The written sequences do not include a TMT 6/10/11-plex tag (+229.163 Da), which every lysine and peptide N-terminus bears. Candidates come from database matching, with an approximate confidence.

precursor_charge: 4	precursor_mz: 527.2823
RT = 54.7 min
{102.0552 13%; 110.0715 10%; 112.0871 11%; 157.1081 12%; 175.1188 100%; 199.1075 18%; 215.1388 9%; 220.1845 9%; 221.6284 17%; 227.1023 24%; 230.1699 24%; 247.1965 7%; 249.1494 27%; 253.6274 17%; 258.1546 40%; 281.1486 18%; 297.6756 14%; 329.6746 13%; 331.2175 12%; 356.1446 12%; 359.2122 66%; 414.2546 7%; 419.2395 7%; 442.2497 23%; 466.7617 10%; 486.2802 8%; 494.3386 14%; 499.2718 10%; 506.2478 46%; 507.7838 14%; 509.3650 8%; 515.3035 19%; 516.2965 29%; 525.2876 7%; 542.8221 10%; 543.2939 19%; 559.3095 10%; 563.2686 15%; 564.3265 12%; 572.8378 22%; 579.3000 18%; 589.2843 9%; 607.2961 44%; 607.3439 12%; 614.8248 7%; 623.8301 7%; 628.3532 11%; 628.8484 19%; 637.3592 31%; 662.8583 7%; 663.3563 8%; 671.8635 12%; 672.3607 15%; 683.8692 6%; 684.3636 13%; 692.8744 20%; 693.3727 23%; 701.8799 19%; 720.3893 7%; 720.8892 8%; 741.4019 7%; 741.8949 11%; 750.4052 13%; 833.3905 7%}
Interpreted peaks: 102.0552 = E immonium, 112.0871 = R-NH3 immonium, 157.1081 = y1-H2O, 175.1188 = y1, 199.1075 = TP internal, 227.1023 = PE internal, 230.1699 = intact tag, 331.2175 = y2, 356.1446 = PEE internal, 359.2122 = b1, 442.2497 = b2-CH4SO, 466.7617 = y7(2+), 506.2478 = b2, 507.7838 = y8-NH3(2+), 516.2965 = y8(2+), 543.2939 = b3-CH4SO, 564.3265 = y9-NH3(2+), 572.8378 = y9(2+), 579.3000 = a3, 589.2843 = b3-H2O, 607.2961 = b3, 628.3532 = y10-H2O(2+), 628.8484 = y10-NH3(2+), 637.3592 = y10(2+), 692.8744 = y11-H2O(2+), 693.3727 = y11-NH3(2+), 701.8799 = y11(2+), 741.4019 = y12-H2O(2+), 741.8949 = y12-NH3(2+), 750.4052 = y12(2+), 833.3905 = b5
Likeliest peptide: EM[Oxidation]TPEEIVNSRPFRR (confidence 0.99)
Modified residues: oxidation on M2 | Elemental formula: C87[13C]4H149N26[15N]O28S | Matched intensity: 64% | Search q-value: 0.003 | Source protein: DNA/RNA-binding protein ALBA1 (ALBA1, Q8IAX8) | Protein's organism: Plasmodium falciparum | Neutral mass: 2105.100 Da

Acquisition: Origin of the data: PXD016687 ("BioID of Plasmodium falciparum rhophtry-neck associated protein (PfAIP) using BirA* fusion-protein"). Taxon: Plasmodium falciparum. Sample details: material: schizont-infected erythrocytes; genotype: PfAIP-2xFKBP-GFP with mCherry-FRB-BirA* ligase; extract: streptavidin enrichment of biotinylated proteins; method: TMT labelling, nanoLC-MS/MS Q Exactive Plus, positive DDA; mixed samples: rapalog-treated and untreated. The protease used was trypsin.